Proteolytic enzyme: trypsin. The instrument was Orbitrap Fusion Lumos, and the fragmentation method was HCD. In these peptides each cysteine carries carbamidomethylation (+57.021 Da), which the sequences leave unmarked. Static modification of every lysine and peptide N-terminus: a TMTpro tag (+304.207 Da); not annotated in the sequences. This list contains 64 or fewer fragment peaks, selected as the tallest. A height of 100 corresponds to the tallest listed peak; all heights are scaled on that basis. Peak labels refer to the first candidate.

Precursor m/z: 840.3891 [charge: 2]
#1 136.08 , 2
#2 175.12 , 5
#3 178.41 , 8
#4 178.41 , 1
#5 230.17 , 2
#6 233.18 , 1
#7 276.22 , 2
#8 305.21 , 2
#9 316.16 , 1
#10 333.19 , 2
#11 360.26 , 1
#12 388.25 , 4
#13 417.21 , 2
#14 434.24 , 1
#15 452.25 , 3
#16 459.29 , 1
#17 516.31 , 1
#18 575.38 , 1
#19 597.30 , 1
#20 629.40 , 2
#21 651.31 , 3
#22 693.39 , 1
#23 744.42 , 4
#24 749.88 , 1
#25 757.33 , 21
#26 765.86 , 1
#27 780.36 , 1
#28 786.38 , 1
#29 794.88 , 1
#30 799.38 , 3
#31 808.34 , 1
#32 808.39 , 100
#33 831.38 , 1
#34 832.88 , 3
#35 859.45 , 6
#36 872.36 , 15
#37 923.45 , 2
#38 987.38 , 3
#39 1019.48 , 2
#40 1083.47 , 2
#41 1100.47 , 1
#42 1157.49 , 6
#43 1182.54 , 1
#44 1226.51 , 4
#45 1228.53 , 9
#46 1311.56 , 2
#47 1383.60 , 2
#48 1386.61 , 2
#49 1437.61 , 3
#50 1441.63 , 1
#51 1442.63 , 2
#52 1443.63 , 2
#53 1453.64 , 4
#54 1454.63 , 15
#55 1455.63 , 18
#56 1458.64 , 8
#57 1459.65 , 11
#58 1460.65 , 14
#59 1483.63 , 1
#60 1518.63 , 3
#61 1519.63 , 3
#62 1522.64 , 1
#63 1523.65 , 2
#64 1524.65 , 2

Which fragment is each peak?
y1 at 175.12, y3 at 333.19, y4 at 434.24, y5 at 597.30, y6 at 757.33, y7 at 872.36, y8 at 987.38, y9 at 1100.47, y10 at 1157.49, y11 at 1228.53, b1 at 452.25, b4 at 693.39, b6 at 923.45, b7 at 1083.47, y3-NH3 at 316.16, y4-NH3 at 417.21, b2-CH4SO at 459.29, b3-CH4SO at 516.31, b4-CH4SO at 629.40, b5-CH4SO at 744.42, b6-CH4SO at 859.45, b7-CH4SO at 1019.48, b8-CH4SO at 1182.54, p-CH4SO 2+ at 808.39, p-H2O 2+ at 831.38, imm Y at 136.08, cleaved tag at 305.21

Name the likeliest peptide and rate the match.
#1 M(ox)AGIDDCYTSAR	0.99

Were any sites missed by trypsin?
Missed cleavages: none.

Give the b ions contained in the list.
b1, b4, b6 and b7.